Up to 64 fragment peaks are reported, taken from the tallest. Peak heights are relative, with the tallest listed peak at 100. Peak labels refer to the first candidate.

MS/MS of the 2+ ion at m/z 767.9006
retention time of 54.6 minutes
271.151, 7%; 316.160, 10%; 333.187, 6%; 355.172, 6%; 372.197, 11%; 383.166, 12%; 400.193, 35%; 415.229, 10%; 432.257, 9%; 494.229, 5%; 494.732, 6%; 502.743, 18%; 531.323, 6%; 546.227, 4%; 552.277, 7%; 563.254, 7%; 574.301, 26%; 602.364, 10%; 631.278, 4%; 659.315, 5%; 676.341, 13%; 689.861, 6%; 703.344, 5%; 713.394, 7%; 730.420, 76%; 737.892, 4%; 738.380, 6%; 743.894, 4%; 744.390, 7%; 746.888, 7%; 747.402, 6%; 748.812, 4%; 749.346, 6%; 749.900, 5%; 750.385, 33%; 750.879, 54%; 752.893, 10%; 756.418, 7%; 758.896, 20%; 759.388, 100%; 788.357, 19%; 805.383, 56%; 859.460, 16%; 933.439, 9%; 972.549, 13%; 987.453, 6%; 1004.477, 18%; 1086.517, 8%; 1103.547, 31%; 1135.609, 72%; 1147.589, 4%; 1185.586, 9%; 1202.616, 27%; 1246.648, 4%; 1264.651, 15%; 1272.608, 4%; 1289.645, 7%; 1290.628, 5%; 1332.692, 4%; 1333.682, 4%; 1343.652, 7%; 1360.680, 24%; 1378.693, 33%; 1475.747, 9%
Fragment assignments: {"prec-NH3 2+": 759.39, "y7": 730.42, "y10": 1135.61, "b6": 805.38, "b3": 400.19, "y12": 1378.69, "b9": 1103.55, "b10": 1202.62, "b12": 1360.68, "prec-H2O 2+": 758.90, "b6-NH3": 788.36, "b8 2+": 502.74, "b8": 1004.48, "y8": 859.46, "y11": 1264.65, "y9": 972.55, "b5": 676.34, "b3-NH3": 383.17, "a3": 372.20, "y4-NH3": 415.23, "y3-NH3": 316.16, "y6": 602.36, "b10-NH3": 1185.59, "b7": 933.44, "y4": 432.26, "b9-NH3": 1086.52, "b11": 1289.65, "b9 2+": 552.28, "b12-NH3": 1343.65, "b2": 271.15, "b4": 563.25, "y7-NH3": 713.39, "y5": 531.32, "y3": 333.19, "b8-NH3 2+ M+1": 494.73, "b8-NH3": 987.45, "b5-NH3": 659.32, "b8-NH3 2+": 494.23, "b4-NH3": 546.23, "y11-H2O": 1246.65, "a12": 1332.69}
Sequence: RNEYIEQAVVSAR (confidence 0.99)
PTMs: none; Precursor mass error: -2.2 ppm; Backbone bonds with an ion: 12 of 12; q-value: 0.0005; Neutral mass: 1533.787 Da; Order not fixed by the main ion series: none

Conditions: Recorded for this sample: organism: acid mine drainage microbial community; material: biofilm; time: time point 0; setting: laboratory bioreactor, 40 °C, aerobic. Digestion was done with trypsin. For these measurements the instrument was LTQ Orbitrap Velos and fragmentation was done by CID.